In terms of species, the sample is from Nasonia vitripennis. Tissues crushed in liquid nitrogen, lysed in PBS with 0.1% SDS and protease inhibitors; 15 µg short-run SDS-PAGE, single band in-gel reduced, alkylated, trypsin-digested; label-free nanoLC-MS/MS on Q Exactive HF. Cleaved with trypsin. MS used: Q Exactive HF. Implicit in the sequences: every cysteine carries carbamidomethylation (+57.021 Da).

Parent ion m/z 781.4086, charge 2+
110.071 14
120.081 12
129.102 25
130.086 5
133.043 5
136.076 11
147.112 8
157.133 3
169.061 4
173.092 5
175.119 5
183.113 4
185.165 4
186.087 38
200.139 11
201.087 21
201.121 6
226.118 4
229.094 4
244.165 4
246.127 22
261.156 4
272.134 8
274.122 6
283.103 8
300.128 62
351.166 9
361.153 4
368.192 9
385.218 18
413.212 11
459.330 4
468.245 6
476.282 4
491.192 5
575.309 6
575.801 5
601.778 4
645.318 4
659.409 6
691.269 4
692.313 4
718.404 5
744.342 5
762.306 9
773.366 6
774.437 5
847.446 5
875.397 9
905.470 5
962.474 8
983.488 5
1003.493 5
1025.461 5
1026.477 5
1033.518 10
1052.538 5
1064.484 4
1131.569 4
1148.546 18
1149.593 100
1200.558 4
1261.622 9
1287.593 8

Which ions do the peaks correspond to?
- 120.081: immonium F
- 129.102: y1-H2O
- 130.086: y1-NH3
- 147.112: y1
- 169.061: b2-NH3
- 173.092: int. AE-CO
- 186.087: b2
- 201.087: int. AE
- 229.094: int. NN
- 272.134: a3
- 283.103: b3-NH3
- 300.128: b3
- 385.218: a4
- 413.212: b4
- 459.330: y4
- 491.192: int. PFMD
- 575.309: y10 2+
- 659.409: y6
- 691.269: int. PFMDAE
- 774.437: y7
- 905.470: y8
- 1052.538: y9
- 1131.569: y10-H2O
- 1149.593: y10
- 1287.593: b12

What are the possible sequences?
ANNIPFMDAEALKK [firm, 99%]